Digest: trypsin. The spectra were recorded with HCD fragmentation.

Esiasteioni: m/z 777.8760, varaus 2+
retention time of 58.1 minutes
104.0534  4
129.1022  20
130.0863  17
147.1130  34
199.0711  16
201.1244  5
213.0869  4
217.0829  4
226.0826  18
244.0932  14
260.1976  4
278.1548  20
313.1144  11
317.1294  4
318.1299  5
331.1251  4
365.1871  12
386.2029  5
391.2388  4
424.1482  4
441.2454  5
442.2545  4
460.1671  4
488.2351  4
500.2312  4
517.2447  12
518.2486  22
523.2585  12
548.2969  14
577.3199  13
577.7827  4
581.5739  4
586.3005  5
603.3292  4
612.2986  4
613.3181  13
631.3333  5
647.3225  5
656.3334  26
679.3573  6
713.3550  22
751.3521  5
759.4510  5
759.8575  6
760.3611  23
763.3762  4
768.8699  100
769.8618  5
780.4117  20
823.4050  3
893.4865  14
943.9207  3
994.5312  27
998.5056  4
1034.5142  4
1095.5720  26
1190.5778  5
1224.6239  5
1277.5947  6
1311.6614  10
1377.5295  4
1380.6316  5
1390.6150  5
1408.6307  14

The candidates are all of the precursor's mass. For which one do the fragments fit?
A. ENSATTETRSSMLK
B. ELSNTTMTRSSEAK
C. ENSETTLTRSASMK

Answer: C
Looking at matched b and y ions, we get 10 for A, 4 for B and 20 for C.

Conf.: confident, 99%
Ions assigned:
immonium M: 104.0534
y1-H2O: 129.1022
y1-NH3: 130.0863
y1: 147.1130
internal SE-H2O: 199.0711
internal SE: 217.0829
b2-H2O: 226.0826
b2: 244.0932
y2: 278.1548
b3-H2O: 313.1144
internal SET: 318.1299
b3: 331.1251
y3: 365.1871
b4: 460.1671
y5: 523.2585
y10 2+: 548.2969
y12-H2O 2+: 647.3225
y12 2+: 656.3334
y6: 679.3573
y13 2+: 713.3550
y7-NH3: 763.3762
p-H2O 2+: 768.8699
y7: 780.4117
y8: 893.4865
y9: 994.5312
y10: 1095.5720
b11: 1190.5778
y11: 1224.6239
b12: 1277.5947
y12: 1311.6614
b13-H2O: 1390.6150
b13: 1408.6307